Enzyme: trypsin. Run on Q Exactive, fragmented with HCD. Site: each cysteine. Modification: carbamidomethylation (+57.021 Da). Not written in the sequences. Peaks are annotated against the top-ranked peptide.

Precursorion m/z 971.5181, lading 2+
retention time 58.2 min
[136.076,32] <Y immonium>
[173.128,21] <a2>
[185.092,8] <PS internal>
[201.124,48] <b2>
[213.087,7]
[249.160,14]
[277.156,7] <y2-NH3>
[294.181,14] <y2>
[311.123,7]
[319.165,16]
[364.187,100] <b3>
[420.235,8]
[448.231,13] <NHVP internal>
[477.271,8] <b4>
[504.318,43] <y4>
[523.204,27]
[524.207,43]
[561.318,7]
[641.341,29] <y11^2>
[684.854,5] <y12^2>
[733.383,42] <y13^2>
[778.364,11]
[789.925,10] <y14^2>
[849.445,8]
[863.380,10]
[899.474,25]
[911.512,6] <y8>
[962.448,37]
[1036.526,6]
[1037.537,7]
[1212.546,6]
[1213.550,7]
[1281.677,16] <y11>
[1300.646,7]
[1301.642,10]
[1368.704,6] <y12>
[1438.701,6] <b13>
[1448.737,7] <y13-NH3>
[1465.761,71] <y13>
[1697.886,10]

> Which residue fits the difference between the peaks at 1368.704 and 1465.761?
Taking the difference yields 97.057, in agreement with proline (P), residue mass 97.053.

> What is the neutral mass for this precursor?
Take the m/z, subtract 1.00728, multiply what remains by 2, and you get 1941.022 Da.

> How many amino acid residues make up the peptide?
17 residues.

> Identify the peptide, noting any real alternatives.
TVYLPSPSWGNHVPIFK
Estimated confidence: 99%
Lower-ranked matches: none in contention

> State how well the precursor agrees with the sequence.
Since the calculated m/z is 971.5147, the error works out to +3.5 ppm.

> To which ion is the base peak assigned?
m/z 364.187 is labelled b3, which refers to the first 3 residues (TVY), charge 1+.

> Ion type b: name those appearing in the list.
b2, b3, b4 and b13.